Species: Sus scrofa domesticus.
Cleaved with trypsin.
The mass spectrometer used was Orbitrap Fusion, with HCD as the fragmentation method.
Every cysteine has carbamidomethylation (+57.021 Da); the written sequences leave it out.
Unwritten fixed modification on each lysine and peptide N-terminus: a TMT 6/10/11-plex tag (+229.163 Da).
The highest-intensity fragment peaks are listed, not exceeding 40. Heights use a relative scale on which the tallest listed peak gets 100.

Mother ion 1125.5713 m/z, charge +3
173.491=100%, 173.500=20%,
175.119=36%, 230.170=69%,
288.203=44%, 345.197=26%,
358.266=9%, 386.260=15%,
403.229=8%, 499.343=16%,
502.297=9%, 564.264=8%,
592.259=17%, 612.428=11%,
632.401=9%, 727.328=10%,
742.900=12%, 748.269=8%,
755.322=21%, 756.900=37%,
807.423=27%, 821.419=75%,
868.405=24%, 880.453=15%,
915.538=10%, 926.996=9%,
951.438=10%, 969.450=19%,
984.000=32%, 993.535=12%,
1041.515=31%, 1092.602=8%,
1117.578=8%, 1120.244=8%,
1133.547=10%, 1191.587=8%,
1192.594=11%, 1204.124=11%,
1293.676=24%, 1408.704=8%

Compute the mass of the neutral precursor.
That works out to 3373.692 Da: (m/z − 1.00728) × 3.

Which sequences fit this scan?
DSCYLTWKEPLDDGGSVITNYVVER, 0.99

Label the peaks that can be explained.
175.119: y1, 230.170: whole tag, 345.197: b1, 403.229: y3, 502.297: y4, 564.264: a3, 592.259: b3, 727.328: a4, 755.322: b4, 756.900: b8^2+, 821.419: b9^2+, 868.405: b5, 880.453: y7, 951.438: b6-H2O, 969.450: b6, 984.000: b12^2+, 993.535: y8, 1041.515: b13^2+, 1092.602: y9, 1133.547: b16-NH3^2+, 1191.587: b17^2+, 1293.676: y12, 1408.704: y13

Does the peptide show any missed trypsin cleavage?
Uncut after K8; total 1.

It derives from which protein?
Titin (A0A480SN35), residues 12099 to 12123; the same sequence is also encoded elsewhere (other genes: 19).

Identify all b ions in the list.
b1, b3, b4, b5, b6, b8, b9, b12, b13 and b17.